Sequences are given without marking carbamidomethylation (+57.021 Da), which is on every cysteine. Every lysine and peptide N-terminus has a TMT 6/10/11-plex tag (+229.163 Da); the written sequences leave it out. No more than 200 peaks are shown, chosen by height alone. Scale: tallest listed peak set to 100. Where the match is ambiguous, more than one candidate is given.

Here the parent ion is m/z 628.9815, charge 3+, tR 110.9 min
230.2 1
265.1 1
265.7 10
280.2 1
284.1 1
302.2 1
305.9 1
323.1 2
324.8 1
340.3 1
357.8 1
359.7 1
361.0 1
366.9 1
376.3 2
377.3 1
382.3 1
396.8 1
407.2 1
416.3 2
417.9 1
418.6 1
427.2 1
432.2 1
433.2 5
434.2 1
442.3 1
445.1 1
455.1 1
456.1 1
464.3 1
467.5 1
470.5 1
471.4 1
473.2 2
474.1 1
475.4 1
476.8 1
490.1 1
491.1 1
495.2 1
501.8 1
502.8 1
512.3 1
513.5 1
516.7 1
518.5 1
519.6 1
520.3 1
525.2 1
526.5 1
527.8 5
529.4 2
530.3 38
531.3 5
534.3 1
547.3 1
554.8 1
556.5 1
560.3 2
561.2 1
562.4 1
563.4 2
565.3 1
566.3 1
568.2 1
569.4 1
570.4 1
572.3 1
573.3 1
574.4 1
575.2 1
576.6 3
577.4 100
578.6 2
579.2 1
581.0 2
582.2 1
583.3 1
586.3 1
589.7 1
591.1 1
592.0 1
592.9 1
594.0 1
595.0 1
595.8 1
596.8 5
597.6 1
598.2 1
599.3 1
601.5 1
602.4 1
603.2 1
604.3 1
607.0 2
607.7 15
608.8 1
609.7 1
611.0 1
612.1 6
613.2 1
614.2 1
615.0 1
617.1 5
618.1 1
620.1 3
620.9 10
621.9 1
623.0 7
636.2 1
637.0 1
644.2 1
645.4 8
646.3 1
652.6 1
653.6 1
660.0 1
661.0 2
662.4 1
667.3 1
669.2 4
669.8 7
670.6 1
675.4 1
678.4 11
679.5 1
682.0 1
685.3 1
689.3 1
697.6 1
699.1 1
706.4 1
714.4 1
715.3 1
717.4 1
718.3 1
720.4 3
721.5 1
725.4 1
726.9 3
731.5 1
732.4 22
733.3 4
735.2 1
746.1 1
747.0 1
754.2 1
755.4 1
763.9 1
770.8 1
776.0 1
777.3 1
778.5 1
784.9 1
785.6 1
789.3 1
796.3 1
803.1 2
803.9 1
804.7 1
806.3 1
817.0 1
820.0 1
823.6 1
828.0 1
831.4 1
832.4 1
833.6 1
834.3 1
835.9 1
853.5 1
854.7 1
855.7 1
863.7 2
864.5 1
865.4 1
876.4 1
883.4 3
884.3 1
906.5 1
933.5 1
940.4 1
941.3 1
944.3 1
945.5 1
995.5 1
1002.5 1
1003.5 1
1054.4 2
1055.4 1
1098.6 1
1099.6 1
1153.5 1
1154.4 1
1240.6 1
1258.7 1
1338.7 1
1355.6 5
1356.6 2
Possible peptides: {"MAQCYGNVSDPGK": "99%"}
PTMs: only the fixed ones
Elemental formula: C74[13C]8H131N19[15N]2O25S2
Monoisotopic mass: 1883.9275 Da
Precursor error: -2.6 ppm
Matched intensity: 62%
Bond coverage: 8 of 12
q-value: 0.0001
Neutral mass: 1883.923 Da
Fragment annotation: y3^2 = 265.7; y1 = 376.3; y1 M+1 = 377.3; y2 = 433.2; y2 M+1 = 434.2; b7^2 = 527.8; y3 = 530.3; y3 M+1 = 531.3; b8^2 = 577.4; b9^2 = 620.9; precursor-18^3 = 623.0; y4 = 645.4; y4 M+1 = 646.3; b10^2 = 678.4; b4 = 720.4; b4 M+1 = 721.5; b11^2 = 726.9; y5 = 732.4; y5 M+1 = 733.3; b5 = 883.4; b5 M+1 = 884.3; b7 = 1054.4; b7 M+1 = 1055.4; b10 = 1355.6; b10 M+1 = 1356.6

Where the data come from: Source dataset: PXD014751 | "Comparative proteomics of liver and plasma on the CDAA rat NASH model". Source species: Rattus norvegicus. The sample: strain: Han Wistar (RjHan:WI); time: 12 weeks on diet; diet: CDAA and CSAA animals mixed in one TMT plex. The proteins had been digested by trypsin. Precursors were fragmented using CID; instrument: Orbitrap Fusion Lumos. Fragment tolerance: 0.5 m/z.